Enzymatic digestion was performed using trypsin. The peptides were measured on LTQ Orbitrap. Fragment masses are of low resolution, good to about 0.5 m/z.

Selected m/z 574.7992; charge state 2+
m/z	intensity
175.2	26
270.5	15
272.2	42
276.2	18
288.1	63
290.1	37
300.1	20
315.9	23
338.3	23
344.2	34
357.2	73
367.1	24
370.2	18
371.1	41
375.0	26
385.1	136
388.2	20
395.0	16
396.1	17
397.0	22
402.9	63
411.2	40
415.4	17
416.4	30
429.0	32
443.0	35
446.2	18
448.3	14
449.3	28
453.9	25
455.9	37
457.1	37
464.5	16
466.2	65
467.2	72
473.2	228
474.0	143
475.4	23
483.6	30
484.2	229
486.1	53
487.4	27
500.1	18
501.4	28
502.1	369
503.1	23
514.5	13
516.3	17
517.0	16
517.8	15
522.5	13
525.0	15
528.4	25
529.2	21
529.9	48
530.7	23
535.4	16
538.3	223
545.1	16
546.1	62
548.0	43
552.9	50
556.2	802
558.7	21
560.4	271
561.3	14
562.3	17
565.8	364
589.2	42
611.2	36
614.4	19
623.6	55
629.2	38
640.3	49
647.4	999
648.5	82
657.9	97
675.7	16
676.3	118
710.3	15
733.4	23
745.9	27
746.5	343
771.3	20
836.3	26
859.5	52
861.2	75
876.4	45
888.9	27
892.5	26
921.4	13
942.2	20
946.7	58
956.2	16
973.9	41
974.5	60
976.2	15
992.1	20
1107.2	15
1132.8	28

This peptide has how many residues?
The peptide is 11 residues long.

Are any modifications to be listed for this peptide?
Nope.

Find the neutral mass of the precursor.
By the relation M = (m/z − 1.00728) × 2, M is 1147.584 Da.

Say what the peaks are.
288.1 = y2, 416.4 = y3, 473.2 = y4, 560.4 = y5, 647.4 = y6, 746.5 = y7, 859.5 = y8, 290.1 = b3, 502.1 = b5, 589.2 = b6, 676.3 = b7, 733.4 = b8, 974.5 = b10, 385.1 = b4-H2O, 484.2 = b5-H2O, 565.8 = prec-H2O^2+, 503.1 = b5 iso1, 561.3 = y5 iso1, 648.5 = y6 iso1

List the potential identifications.
SDSLVSSGQIR [high, 99%]

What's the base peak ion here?
The m/z 647.4 peak is y6, meaning the last 6 residues (SSGQIR), charge 1+.

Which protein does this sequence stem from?
Major ampullate spidroin 3B variant 1 (MaSp3B1, A0A8X6QY90), residues 43 to 53.